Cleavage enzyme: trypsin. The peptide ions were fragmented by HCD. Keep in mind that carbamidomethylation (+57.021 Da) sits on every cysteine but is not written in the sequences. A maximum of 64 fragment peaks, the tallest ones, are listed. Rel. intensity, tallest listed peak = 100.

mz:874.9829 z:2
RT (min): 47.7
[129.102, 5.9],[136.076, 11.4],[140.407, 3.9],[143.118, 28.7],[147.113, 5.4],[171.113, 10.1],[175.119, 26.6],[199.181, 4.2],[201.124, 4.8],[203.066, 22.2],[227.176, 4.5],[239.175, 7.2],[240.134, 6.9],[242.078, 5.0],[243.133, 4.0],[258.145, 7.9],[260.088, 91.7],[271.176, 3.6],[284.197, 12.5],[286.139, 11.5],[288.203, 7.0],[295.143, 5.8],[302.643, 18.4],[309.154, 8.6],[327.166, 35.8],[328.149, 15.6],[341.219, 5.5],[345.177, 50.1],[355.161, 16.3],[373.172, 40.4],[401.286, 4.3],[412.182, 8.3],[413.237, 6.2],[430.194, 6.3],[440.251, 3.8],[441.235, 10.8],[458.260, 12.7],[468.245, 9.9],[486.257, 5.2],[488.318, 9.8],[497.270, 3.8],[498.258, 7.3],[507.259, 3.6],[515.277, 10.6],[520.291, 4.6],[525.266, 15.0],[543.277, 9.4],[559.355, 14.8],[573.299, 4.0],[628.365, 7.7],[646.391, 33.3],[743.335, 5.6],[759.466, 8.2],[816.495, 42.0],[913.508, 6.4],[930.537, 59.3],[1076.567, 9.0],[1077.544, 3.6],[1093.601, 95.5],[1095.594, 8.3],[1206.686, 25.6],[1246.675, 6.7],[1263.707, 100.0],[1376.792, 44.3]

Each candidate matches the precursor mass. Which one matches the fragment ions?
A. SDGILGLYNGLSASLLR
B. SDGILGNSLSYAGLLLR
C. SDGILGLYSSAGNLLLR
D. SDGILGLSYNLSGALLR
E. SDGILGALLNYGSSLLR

The peptide is SDGILGLYNGLSASLLR (A). Matched ions (b and y): 18 for A, 11 for B, 13 for C, 12 for D and 12 for E.

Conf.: very high, 99%
Annotated peaks: 136.076 is immonium Y | 143.118 is internal-GI-CO | 171.113 is internal-GI | 175.119 is y_1 | 199.181 is internal-IL-CO | 201.124 is internal-LS | 203.066 is b_2 | 227.176 is internal-IL | 240.134 is internal-GLS-H2O | 242.078 is b_3-H2O | 258.145 is internal-GLS | 260.088 is b_3 | 271.176 is y_2-NH3 | 284.197 is internal-GIL | 286.139 is internal-DGI | 288.203 is y_2 | 341.219 is internal-GILG | 345.177 is a_4 | 355.161 is b_4-H2O | 373.172 is b_4 | 401.286 is y_3 | 458.260 is a_5 | 468.245 is b_5-H2O | 486.257 is b_5 | 488.318 is y_4 | 525.266 is b_6-H2O | 543.277 is b_6 | 559.355 is y_5 | 646.391 is y_6 | 759.466 is y_7 | 816.495 is y_8 | 913.508 is y_9-NH3 | 930.537 is y_9 | 1076.567 is y_10-NH3 | 1093.601 is y_10 | 1206.686 is y_11 | 1246.675 is y_12-NH3 | 1263.707 is y_12 | 1376.792 is y_13